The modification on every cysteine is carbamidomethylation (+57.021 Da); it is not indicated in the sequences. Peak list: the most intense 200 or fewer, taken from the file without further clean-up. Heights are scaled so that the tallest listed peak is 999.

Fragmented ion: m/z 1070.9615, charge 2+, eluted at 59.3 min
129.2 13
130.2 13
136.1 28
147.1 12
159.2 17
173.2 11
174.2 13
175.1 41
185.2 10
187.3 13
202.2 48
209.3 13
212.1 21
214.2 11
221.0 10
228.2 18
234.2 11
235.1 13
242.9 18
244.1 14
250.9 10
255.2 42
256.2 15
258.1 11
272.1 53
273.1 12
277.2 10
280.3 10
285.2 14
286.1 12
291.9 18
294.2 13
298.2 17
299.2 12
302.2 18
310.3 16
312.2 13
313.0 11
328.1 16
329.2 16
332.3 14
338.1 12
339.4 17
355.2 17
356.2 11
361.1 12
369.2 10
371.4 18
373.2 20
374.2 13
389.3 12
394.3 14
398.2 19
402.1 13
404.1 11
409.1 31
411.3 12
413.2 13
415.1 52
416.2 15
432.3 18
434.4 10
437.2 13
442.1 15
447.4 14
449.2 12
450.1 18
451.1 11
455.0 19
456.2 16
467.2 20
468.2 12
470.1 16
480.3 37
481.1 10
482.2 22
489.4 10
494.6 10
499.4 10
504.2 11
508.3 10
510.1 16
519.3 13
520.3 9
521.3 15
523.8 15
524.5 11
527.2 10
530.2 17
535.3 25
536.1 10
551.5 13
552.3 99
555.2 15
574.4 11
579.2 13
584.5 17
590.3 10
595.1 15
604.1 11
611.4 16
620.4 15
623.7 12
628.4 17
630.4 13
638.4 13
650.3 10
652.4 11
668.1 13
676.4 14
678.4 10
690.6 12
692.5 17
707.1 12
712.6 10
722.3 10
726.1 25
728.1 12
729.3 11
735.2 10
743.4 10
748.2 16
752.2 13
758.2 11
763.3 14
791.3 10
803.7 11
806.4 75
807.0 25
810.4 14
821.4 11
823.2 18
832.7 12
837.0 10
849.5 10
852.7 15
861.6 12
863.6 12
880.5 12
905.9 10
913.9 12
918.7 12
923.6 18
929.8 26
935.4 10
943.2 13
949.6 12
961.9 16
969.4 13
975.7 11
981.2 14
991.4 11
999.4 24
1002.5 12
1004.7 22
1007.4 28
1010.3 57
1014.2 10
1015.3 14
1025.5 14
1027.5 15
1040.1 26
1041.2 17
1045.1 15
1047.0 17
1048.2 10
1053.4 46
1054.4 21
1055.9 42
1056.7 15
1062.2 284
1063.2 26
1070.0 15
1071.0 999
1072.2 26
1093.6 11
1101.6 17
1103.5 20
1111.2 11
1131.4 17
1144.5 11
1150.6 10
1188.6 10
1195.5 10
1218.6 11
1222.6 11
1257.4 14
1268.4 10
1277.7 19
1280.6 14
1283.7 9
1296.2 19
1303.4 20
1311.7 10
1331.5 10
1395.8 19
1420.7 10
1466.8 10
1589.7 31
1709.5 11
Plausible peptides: unidentified
Measured neutral mass: 2139.908 Da

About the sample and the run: This sample is of Homo sapiens origin. Conditions of this sample: run type: fraction series; strain: HCCLM3; material: cultured cells; health: hepatocellular carcinoma; medium: DMEM with 10% fetal bovine serum; extract: whole-cell lysate tryptic peptides, high-pH reversed-phase fractionated; fraction: 4. The protein sample was treated with trypsin for digestion. The fragmentation method was HCD, and the measurements were made on Q Exactive HF. The fragment scans are low resolution (about ±0.5 m/z).